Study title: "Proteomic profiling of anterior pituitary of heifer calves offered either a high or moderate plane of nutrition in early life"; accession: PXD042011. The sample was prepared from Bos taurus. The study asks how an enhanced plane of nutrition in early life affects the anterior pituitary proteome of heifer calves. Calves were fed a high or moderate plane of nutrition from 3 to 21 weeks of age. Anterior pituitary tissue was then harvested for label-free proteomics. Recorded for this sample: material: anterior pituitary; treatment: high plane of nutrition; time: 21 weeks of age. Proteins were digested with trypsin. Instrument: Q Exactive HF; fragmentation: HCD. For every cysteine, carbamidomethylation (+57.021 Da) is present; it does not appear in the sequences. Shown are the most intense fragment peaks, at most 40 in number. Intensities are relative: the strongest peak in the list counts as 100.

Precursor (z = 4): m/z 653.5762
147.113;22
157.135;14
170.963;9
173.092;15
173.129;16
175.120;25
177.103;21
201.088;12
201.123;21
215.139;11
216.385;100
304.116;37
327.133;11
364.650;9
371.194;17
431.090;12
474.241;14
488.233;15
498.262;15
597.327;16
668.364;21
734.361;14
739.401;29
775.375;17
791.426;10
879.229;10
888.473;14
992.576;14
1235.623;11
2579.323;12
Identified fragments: y6 at 739.401; y1 at 175.120; y5 at 668.364; b7 at 775.375; y4 at 597.327; y3 at 498.262; b8 at 888.473; b4 at 474.241; y14²⁺ at 734.361
Candidate sequences: {"MKDVPGFLQQSQSSGPGQAAVWHR": "high, 90%"}
Modified residues: none; Molecular formula: C114H175N35O34S; Precursor error: -0.2 ppm; From protein: 26S proteasome non-ATPase regulatory subunit 13 (PSMD13, Q5E964); Protein's organism: Bos taurus; Neutral mass: 2610.276 Da; Residues the ladder does not order: M1-V4, P5-F7, S11-Q18, W22-H23